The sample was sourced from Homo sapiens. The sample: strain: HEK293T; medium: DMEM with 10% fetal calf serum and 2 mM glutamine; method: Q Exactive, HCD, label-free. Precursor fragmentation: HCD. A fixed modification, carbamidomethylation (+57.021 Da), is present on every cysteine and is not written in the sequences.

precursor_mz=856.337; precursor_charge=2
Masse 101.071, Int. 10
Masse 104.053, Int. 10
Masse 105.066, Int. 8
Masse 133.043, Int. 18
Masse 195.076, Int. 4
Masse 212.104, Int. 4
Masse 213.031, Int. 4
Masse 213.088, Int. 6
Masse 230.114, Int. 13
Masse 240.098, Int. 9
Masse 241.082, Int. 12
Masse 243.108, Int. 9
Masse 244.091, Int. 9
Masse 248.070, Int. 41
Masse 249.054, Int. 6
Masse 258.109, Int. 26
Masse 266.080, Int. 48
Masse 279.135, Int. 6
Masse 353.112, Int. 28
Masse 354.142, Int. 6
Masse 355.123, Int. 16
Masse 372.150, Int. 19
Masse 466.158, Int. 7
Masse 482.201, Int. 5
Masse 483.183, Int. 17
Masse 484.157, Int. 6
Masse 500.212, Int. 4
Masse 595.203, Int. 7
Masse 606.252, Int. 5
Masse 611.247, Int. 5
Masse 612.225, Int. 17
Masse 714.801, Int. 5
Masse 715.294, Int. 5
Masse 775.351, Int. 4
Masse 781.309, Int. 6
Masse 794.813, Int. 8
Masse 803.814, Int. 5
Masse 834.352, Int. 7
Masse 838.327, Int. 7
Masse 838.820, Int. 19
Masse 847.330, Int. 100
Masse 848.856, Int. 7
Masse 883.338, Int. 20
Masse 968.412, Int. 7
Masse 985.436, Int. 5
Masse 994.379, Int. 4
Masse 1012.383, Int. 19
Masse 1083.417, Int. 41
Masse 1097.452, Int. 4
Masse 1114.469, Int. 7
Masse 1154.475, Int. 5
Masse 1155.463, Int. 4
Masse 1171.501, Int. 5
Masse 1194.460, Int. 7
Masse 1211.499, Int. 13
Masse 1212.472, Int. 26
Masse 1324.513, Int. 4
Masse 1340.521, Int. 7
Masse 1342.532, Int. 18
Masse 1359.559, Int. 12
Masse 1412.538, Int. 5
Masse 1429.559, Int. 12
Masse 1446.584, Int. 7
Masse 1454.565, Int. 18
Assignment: QENQEAEREGGMSCS
Estimated confidence: 0.99
Alternatives: none
Mods: only the fixed ones
Chemical formula: C63H102N22O30S2
Protein match: Prolyl hydroxylase EGLN2 (EGLN2, Q96KS0)
Observed mass: 1710.659 Da
Fragment matches: 101.071: a1, 104.053: M immonium, 133.043: C(cam) immonium, 230.114: a2, 240.098: b2-H2O, 241.082: b2-NH3, 243.108: NQ internal, 244.091: EN internal, 248.070: y2-H2O, 258.109: b2, 266.080: y2, 353.112: y3, 354.142: b3-H2O, 355.123: b3-NH3, 372.150: b3, 482.201: b4-H2O, 483.183: b4-NH3, 484.157: y4, 500.212: b4, 606.252: b11-NH3²⁺, 611.247: b5-H2O, 612.225: b5-NH3, 714.801: b13-H2O²⁺, 715.294: b13-NH3²⁺, 794.813: b14-H2O²⁺, 803.814: b14²⁺, 847.330: precursor-H2O²⁺, 883.338: y8, 968.412: b8-NH3, 985.436: b8, 994.379: y9-H2O, 1012.383: y9, 1083.417: y10, 1097.452: b9-NH3, 1114.469: b9, 1154.475: b10-NH3, 1171.501: b10, 1194.460: y11-H2O, 1211.499: b11-NH3, 1212.472: y11, 1340.521: y12, 1342.532: b12-NH3, 1359.559: b12, 1429.559: b13-NH3, 1446.584: b13, 1454.565: y13